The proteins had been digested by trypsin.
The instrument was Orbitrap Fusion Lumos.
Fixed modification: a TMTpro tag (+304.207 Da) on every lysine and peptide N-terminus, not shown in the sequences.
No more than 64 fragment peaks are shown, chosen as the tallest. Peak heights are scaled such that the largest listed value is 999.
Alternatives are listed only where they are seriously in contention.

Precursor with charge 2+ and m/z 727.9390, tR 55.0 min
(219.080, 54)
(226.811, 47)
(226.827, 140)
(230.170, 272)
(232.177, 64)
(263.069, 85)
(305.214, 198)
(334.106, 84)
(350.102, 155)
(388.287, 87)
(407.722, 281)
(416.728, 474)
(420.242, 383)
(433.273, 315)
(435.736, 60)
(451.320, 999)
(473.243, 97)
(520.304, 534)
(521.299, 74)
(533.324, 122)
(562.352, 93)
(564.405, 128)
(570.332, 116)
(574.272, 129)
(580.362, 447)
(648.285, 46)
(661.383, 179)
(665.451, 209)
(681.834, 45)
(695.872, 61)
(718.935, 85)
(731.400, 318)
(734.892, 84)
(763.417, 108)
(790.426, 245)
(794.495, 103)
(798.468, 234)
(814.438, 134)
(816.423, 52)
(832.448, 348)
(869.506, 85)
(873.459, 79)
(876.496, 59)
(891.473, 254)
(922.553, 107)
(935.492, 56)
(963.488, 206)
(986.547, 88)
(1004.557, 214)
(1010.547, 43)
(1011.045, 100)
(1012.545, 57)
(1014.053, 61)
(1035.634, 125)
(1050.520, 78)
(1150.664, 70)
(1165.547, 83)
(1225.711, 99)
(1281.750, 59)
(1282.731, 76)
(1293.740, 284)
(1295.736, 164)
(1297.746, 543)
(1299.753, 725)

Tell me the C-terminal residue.
The residue is lysine (K).

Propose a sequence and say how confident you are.
DIQQ(deam)TIK [very high]

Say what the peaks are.
451.320	y1
420.242	b1
891.473	b5
790.426	b4
1004.557	b6
665.451	y3
305.214	cleaved tag
661.383	b3
564.405	y2
1035.634	y6
533.324	b2
922.553	y5
794.495	y4
986.547	b6-H2O
718.935	prec-H2O++
873.459	b5-H2O

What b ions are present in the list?
b1, b2, b3, b4, b5 and b6.

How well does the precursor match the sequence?
That is an error of -0.2 ppm, since the calculated m/z is 727.9391.

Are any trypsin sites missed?
Missed cleavages: none.